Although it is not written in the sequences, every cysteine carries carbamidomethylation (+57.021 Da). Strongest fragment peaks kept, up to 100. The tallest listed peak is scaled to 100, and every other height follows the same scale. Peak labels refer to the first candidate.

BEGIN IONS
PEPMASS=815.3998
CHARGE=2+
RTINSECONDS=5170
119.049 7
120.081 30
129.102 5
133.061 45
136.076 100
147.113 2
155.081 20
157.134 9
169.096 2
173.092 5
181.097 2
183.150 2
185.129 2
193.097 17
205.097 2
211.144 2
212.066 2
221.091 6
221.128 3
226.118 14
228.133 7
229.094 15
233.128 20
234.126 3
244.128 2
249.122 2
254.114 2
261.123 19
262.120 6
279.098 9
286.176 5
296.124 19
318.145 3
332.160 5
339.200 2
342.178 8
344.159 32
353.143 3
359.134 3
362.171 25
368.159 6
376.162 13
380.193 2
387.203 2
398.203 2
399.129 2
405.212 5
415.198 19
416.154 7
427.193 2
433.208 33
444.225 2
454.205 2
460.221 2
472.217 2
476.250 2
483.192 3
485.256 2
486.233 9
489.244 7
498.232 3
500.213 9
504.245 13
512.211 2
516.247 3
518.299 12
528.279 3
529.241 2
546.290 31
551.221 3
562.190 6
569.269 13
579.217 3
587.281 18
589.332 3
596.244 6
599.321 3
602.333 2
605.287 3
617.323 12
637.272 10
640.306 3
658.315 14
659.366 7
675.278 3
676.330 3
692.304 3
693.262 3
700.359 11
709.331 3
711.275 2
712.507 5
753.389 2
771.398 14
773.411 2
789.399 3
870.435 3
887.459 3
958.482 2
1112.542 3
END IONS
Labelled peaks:
133.06 → y1
296.12 → y2
353.14 → y3
500.21 → y4
173.09 → b2
244.13 → b3
504.25 → b5
605.29 → b6
676.33 → b7
279.10 → y2-17
483.19 → y4-17
711.28 → y6-17
155.08 → b2-18
226.12 → b3-18
486.23 → b5-18
587.28 → b6-18
658.32 → b7-18
771.40 → b8-18
476.25 → a5
157.13 → int AI-28
169.10 → int AP
185.13 → int AI
193.10 → int GY-28
205.10 → int FG
221.09 → int GY
228.13 → int IN
229.09 → int NN
233.13 → int PY-28
234.13 → int NF-28
261.12 → int PY
262.12 → int NF
286.18 → int TAI
332.16 → int APY
342.18 → int INN
344.16 → int PYT-18
362.17 → int PYT
368.16 → int FGY
376.16 → int NNF
433.21 → int TAPY
489.24 → int INNF
546.29 → int PYTAI
120.08 → immonium F
136.08 → immonium Y
First choice: ATAPYTAIINNFGYN
Est. probability: 0.99
Modifications: none
Elemental formula: C75H108N18O23
Calculated monoisotopic mass: 1628.7835 Da
Intensity explained: 73%
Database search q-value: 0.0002
Protein match: Large ribosomal subunit protein uL13 (551418, A0A7M7R9C5)
Protein's organism: Apis mellifera
Neutral mass: 1628.785 Da

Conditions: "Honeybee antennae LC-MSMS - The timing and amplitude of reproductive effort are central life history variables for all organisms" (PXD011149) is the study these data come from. In terms of species, the sample is from Apis mellifera. Digested with trypsin. MS/MS acquired on Q Exactive.